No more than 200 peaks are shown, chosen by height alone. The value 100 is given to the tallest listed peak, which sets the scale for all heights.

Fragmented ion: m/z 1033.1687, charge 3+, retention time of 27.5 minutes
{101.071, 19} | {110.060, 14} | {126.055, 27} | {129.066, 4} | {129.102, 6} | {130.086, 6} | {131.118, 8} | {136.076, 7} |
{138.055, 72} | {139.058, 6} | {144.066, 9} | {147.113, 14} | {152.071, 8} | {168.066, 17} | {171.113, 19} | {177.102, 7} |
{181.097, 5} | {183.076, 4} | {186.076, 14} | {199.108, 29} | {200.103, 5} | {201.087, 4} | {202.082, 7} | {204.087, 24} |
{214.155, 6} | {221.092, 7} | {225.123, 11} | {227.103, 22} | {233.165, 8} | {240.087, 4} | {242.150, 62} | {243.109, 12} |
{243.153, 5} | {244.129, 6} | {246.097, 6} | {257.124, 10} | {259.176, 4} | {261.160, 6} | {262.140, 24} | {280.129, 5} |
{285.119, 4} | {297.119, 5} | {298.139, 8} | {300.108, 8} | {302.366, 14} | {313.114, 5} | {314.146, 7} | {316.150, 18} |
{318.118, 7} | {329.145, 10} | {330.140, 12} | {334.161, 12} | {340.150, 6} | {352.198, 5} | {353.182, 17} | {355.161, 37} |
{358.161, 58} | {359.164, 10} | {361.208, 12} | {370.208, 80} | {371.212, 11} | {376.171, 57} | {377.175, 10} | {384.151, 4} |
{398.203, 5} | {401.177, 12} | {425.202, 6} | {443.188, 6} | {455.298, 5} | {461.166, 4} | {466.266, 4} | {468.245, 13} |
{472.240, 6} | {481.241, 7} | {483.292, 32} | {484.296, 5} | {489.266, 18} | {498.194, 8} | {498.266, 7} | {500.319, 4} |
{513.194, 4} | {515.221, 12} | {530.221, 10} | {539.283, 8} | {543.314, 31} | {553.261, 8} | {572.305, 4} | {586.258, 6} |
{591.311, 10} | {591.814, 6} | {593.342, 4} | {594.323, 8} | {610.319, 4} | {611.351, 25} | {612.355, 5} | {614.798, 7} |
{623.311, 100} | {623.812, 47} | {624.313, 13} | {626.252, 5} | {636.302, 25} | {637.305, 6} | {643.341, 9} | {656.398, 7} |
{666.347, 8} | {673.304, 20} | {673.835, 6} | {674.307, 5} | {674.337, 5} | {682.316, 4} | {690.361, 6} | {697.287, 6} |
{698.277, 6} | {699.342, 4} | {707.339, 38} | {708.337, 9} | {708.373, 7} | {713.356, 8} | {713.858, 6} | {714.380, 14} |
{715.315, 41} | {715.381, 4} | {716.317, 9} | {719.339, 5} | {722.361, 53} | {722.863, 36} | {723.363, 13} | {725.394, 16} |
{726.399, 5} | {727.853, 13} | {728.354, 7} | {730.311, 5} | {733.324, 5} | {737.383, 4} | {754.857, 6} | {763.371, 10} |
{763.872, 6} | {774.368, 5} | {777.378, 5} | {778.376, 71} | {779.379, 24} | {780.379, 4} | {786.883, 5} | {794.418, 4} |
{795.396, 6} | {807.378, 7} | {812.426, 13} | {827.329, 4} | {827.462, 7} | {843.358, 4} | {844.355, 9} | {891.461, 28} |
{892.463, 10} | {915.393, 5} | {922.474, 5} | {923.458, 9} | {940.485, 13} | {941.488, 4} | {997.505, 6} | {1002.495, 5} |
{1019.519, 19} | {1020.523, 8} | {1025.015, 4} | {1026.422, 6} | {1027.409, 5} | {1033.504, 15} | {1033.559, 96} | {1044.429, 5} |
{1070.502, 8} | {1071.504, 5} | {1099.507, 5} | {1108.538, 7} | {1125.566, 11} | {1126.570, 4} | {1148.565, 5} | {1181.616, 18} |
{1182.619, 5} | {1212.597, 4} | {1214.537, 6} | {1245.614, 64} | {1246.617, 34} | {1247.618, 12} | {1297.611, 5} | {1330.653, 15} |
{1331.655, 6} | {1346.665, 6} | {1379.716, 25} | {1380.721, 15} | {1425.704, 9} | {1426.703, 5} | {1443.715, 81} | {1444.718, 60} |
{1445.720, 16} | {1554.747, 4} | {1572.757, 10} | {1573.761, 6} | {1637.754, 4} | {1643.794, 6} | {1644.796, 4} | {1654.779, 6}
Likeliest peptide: IQQLQNSQGQSNQAEPTPEQIAAM(+15.99)QVDK
Probability: 99%
Modifications: oxidation on M24
Molecular formula: C127H209N39O49S
Calculated mass: 3096.4782 Da
Precursor mass error: +2.0 ppm
Matched intensity: 65%
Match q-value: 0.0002
Precursor neutral mass: 3096.484 Da
Termini: one end was not made by the enzyme
Peaks accounted for:
- imm Q, 101.071
- y1-H2O, 129.102
- y1-NH3, 130.086
- y1, 147.113
- int PT-CO, 171.113
- int PT-H2O, 181.097
- int AE-H2O, 183.076
- int PT, 199.108
- int QA, 200.103
- int AE, 201.087
- int NS, 202.082
- a2, 214.155
- b2-NH3, 225.123
- int EP, 227.103
- b2, 242.150
- int QN, 243.109
- b2 13C, 243.153
- y2-H2O, 244.129
- int QQ, 257.124
- y2, 262.140
- int AEP-H2O, 280.129
- int AEP, 298.139
- int QGQ, 314.146
- int QAE, 329.145
- int QNS, 330.140
- b3-H2O, 352.198
- b3-NH3, 353.182
- int PEQ, 355.161
- y3, 361.208
- b3, 370.208
- b3 13C, 371.212
- int SQGQ, 401.177
- int EPTP, 425.202
- int NQAE, 443.188
- a4, 455.298
- b4-NH3, 466.266
- int PEQI, 468.245
- y4-NH3, 472.240
- b4, 483.292
- b4 13C, 484.296
- y4, 489.266
- int QQLQ, 498.266
- int PEQIA, 539.283
- int PTPEQ, 553.261
- y5-CH4SO, 572.305
- y11-CH4SO 2+, 591.311
- y11-CH4SO 2+ 13C, 591.814
- b5-H2O, 593.342
- b5-NH3, 594.323
- int PEQIAA, 610.319
- b5, 611.351
- b5 13C, 612.355
- y11-NH3 2+, 614.798
- y11 2+, 623.311
- y11 2+ 13C, 623.812
- y11 2+ 13C2, 624.313
- y5, 636.302
- y5 13C, 637.305
- y6-CH4SO, 643.341
- int PTPEQI, 666.347
- y12 2+, 673.835
- y12 2+ 13C, 674.337
- y13-CH4SO 2+, 690.361
- y6, 707.339
- y6 13C, 708.337
- b6-NH3, 708.373
- y13-H2O 2+, 713.356
- y13-H2O 2+ 13C, 713.858
- y7-CH4SO, 714.380
- y7-CH4SO 13C, 715.381
- y13 2+, 722.361
- y13 2+ 13C, 722.863
- y13 2+ 13C2, 723.363
- b6, 725.394
- b6 13C, 726.399
- y7, 778.376
- y7 13C, 779.379
- y7 13C2, 780.379
- y14 2+, 786.883
- b7-H2O, 794.418
- b7-NH3, 795.396
- b7, 812.426
- y8-CH4SO, 827.462
- y8, 891.461
- y8 13C, 892.463
- b8-H2O, 922.474
- b8-NH3, 923.458
- b8, 940.485
- b8 13C, 941.488
- b9, 997.505
- y9-NH3, 1002.495
- y9, 1019.519
- y9 13C, 1020.523
- y20-H2O 2+, 1070.502
- b10-NH3, 1108.538
- b10, 1125.566
- b10 13C, 1126.570
- y10, 1148.565
- y11-CH4SO, 1181.616
- y11-CH4SO 13C, 1182.619
- b11, 1212.597
- y11, 1245.614
- y11 13C, 1246.617
- y11 13C2, 1247.618
- y12, 1346.665
- y13-CH4SO, 1379.716
- y13-CH4SO 13C, 1380.721
- y13-H2O, 1425.704
- y13-H2O 13C, 1426.703
- y13, 1443.715
- y13 13C, 1444.718
- y13 13C2, 1445.720
- y14-H2O, 1554.747
- y14, 1572.757
- y14 13C, 1573.761
- b15-NH3, 1637.754
- y15, 1643.794
- y15 13C, 1644.796
- b15, 1654.779

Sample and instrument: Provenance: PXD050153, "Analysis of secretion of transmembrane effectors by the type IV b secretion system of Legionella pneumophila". organism=Legionella pneumophila. The study asks how transmembrane-domain effectors of Legionella pneumophila are secreted by the type IVb (Dot/Icm) secretion system. Bacterial crude membranes were separated on a sucrose density gradient into 12 fractions, and fractions were analysed by in-gel digestion and LC-MS/MS to profile effector localisation. Some inner membrane samples were urea-extracted before analysis. Proteins were proteolysed with trypsin. Precursors were fragmented using HCD; instrument: Q Exactive.